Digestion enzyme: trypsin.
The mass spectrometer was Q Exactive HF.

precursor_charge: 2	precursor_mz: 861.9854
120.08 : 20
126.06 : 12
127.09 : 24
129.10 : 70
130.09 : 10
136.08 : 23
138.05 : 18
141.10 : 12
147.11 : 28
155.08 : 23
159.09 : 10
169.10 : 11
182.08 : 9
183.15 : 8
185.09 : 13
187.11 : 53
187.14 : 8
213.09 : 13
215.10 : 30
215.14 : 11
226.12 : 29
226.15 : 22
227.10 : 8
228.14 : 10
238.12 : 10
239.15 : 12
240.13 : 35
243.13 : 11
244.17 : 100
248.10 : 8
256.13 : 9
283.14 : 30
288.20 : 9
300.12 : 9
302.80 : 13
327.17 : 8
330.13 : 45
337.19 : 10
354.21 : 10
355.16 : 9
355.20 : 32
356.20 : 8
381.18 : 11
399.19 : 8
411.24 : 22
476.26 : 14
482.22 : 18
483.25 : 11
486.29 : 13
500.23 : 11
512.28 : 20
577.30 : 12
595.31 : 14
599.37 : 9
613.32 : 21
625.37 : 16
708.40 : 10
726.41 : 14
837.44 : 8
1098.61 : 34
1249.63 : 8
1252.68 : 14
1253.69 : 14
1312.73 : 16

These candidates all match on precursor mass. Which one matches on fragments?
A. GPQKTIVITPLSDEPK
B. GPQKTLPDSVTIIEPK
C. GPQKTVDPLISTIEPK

Option B. Matched ions (b and y): 9 for A, 12 for B and 8 for C.

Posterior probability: 99%
Peak labels: 244.17: y2, 129.10: y1-H2O, 1098.61: y10, 355.20: y3-H2O, 283.14: b3, 147.11: y1, 127.09: a2, 155.08: b2, 411.24: b4, 226.15: y2-H2O, 613.32: PDSVTI internal, 512.28: b5, 1312.73: y12, 625.37: b6, 486.29: y4, 500.23: PDSVT internal, 130.09: y1-NH3, 354.21: PQK internal, 300.12: PDS internal, 599.37: y5, 837.44: b8